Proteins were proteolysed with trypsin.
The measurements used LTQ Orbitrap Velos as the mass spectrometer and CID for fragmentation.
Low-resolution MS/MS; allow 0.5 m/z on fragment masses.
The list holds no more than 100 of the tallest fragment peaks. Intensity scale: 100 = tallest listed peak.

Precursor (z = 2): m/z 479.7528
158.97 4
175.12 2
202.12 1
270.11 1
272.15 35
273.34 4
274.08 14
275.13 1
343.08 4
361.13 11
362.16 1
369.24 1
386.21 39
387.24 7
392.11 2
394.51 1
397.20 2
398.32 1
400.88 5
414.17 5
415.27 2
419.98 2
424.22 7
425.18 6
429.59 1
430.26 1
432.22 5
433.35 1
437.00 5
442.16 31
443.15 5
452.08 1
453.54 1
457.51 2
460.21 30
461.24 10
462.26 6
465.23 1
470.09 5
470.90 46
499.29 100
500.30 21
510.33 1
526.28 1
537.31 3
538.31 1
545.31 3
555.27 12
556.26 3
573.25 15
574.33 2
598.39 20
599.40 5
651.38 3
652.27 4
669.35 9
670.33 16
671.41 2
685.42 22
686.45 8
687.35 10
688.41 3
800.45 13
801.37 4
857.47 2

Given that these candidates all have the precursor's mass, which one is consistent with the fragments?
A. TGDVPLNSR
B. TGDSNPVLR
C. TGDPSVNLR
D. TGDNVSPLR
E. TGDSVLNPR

(E)
Ion matches (b and y): 10 for A, 13 for B, 10 for C, 11 for D and 17 for E.

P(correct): 99%
Fragment annotation: b2 158.97 | y1 175.12 | y2 272.15 | b3 274.08 | b4-H2O 343.08 | b4 361.13 | b4 13C 362.16 | y3 386.21 | y3 13C 387.24 | y7++ 400.88 | a5 432.22 | b5-H2O 442.16 | b5-H2O 13C 443.15 | b5 460.21 | b5 13C 461.24 | precursor-H2O++ 470.90 | y4 499.29 | y4 13C 500.30 | a6 545.31 | b6-H2O 555.27 | b6 573.25 | b6 13C 574.33 | y5 598.39 | y5 13C 599.40 | b7-H2O 669.35 | b7-NH3 670.33 | b7-NH3 13C 671.41 | y6 685.42 | y6 13C 686.45 | b7 687.35 | b7 13C 688.41 | y7 800.45 | y7 13C 801.37